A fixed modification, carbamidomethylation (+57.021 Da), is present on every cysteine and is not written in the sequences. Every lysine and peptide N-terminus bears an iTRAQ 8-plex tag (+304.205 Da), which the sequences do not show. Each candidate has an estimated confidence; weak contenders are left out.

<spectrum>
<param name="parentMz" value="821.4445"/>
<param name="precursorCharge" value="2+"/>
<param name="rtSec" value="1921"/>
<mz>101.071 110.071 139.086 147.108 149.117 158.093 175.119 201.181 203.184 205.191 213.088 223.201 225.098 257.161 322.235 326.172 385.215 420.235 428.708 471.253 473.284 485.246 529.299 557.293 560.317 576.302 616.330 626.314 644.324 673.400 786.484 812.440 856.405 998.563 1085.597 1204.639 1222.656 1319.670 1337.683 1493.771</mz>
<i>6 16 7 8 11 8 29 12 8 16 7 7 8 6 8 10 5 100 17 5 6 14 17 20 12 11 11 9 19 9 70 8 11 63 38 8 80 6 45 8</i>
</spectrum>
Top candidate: unidentified
Observed mass: 1640.874 Da

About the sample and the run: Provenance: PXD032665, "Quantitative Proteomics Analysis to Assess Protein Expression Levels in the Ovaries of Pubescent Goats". Organism of origin: Capra hircus. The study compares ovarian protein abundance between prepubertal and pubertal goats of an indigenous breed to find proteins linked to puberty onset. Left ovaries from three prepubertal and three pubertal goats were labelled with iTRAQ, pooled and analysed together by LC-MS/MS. Recorded for this sample: strain: Anhui white goat; material: ovary; itraq mix: prepubertal and pubertal ovaries. The proteins were cleaved with trypsin. The data come from Q Exactive HF.